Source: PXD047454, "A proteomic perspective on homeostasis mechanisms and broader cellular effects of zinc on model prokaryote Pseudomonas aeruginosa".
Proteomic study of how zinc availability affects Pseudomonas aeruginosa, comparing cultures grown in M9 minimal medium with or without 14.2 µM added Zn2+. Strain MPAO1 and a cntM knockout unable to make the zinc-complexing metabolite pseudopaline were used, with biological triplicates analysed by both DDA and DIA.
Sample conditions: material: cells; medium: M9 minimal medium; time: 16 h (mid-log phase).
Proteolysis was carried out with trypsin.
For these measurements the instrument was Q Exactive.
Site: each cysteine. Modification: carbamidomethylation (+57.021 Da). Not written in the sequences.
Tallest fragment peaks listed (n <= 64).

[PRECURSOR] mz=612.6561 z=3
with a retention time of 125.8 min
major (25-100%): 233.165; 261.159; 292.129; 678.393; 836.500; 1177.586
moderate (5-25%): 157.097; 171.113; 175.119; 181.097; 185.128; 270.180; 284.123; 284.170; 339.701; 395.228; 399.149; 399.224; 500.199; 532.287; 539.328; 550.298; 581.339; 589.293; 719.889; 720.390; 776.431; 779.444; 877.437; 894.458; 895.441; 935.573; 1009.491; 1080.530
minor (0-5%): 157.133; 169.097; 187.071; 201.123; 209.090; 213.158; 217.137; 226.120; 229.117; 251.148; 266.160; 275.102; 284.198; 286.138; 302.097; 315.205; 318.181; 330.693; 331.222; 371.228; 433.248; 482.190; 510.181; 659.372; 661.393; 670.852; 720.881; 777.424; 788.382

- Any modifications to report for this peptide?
  No.

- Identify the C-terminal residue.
  The residue is lysine (K).

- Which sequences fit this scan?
  - LFLGVEPADDTPPSLHK (very strong)

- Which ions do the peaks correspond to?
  {"157.097": "GV internal", "169.097": "PA internal", "171.113": "LG internal", "187.071": "AD internal", "201.123": "SL internal", "229.117": "VE internal", "233.165": "a2", "251.148": "LH internal", "261.159": "b2", "266.160": "y2-H2O", "270.180": "LGV internal", "284.123": "PAD internal", "284.170": "y2", "286.138": "GVE internal", "302.097": "ADD internal", "318.181": "FLG internal", "330.693": "y6-H2O^2+", "339.701": "y6^2+", "395.228": "PPSL internal", "399.149": "PADD internal", "399.224": "LGVE internal", "500.199": "PADDT internal", "532.287": "PPSLH internal", "581.339": "y5", "589.293": "y11^2+", "659.372": "b6", "678.393": "y6", "779.444": "y7", "877.437": "y8-NH3", "894.458": "y8", "1009.491": "y9", "1080.530": "y10", "1177.586": "y11"}